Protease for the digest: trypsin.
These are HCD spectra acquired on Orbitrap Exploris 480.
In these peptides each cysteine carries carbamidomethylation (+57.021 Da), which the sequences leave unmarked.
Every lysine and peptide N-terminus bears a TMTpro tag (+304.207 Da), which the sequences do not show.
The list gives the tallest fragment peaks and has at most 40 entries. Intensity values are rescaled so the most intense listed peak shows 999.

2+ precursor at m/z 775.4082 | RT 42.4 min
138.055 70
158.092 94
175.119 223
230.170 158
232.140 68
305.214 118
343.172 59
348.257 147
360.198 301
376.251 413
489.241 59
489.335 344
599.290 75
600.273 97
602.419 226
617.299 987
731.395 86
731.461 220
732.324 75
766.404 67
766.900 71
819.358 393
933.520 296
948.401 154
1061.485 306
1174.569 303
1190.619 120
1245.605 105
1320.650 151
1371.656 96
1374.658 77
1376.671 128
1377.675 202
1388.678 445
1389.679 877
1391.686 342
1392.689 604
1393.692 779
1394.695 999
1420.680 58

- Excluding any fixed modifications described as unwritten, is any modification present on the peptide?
  No modification to report.

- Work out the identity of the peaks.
  175.12 [y(1) +R] | 232.14 [y(2) +G] | 360.20 [y(3) +Q] | 489.24 [y(4) +E] | 617.30 [y(5) +Q] | 732.32 [y(6) +D] | 819.36 [y(7) +S] | 948.40 [y(8) +E] | 1061.49 [y(9) +I] | 1174.57 [y(10) +I] | 376.25 [b(1) +A] | 489.34 [b(2) +I] | 602.42 [b(3) +I] | 731.46 [b(4) +E] | 933.52 [b(6) +SD] | 1190.62 [b(8) +QE] | 158.09 [y(1)-NH3] | 343.17 [y(3)-NH3] | 599.29 [y(5)-H2O] | 600.27 [y(5)-NH3] | 348.26 [a(1)] | 766.40 [prec-H2O++] | 766.90 [prec-NH3++] | 305.21 [cleaved tag]

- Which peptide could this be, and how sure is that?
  {"AIIESDQEQGR": 0.99}

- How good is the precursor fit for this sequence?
  Calculated m/z: 775.4107; error: -3.2 ppm.

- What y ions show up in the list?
  y1, y2, y3, y4, y5, y6, y7, y8, y9 and y10.

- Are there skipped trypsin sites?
  None were missed.

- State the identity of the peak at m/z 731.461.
  The annotation at m/z 731.461 is b(4), which stands for the first 4 residues (AIIE), charge 1+.